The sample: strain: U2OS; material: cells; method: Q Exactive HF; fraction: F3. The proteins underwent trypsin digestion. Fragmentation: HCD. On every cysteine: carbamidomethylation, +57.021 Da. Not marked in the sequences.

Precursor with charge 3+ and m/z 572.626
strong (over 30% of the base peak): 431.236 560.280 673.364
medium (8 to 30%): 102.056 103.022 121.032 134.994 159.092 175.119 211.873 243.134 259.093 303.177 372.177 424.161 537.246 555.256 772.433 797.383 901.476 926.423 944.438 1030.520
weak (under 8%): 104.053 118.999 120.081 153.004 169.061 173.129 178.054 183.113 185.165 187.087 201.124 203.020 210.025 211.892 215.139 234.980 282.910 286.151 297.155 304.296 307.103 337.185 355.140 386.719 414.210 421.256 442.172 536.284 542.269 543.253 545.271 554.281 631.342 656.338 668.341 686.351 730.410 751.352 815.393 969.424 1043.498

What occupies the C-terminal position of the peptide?
Arginine, R.

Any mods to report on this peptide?
Modifications to report: none.

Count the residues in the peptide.
Residue count: 14.

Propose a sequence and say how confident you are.
EGWSLLEEVLEQQR (confident)

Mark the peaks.
m/z 673.36: y(5)+
m/z 560.28: y(4)+
m/z 431.24: y(3)+
m/z 772.43: y(6)+
m/z 102.06: a(1)+
m/z 901.48: y(7)+
m/z 944.44: b(8)+
m/z 243.13: LE internal
m/z 159.09: imm(W)
m/z 303.18: y(2)+
m/z 555.26: b(5)-H2O+
m/z 175.12: y(1)+
m/z 1030.52: y(8)+
m/z 926.42: b(8)-H2O+
m/z 259.09: EE internal
m/z 372.18: LEE internal
m/z 797.38: b(7)-H2O+
m/z 815.39: b(7)+
m/z 668.34: b(6)-H2O+
m/z 686.35: b(6)+
m/z 215.14: LE-CO internal
m/z 201.12: SL internal
m/z 542.27: y(4)-H2O+
m/z 355.14: b(3)-H2O+
m/z 543.25: y(4)-NH3+
m/z 656.34: y(5)-NH3+
m/z 414.21: y(3)-NH3+
m/z 173.13: SL-CO internal
m/z 442.17: b(4)-H2O+
m/z 337.19: y(5)++
m/z 386.72: y(6)++
m/z 286.15: y(2)-NH3+
m/z 169.06: b(2)-H2O+
m/z 183.11: SL-H2O internal
m/z 1043.50: b(9)+

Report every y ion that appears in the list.
y1, y2, y3, y4, y5, y6, y7 and y8.

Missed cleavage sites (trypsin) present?
No missed sites.

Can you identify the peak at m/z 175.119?
m/z 175.119 = y(1)+; the last residue (R), charge 1+.

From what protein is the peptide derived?
Serine/threonine-protein kinase SIK1 (SIK1, P57059), residues 646 to 659.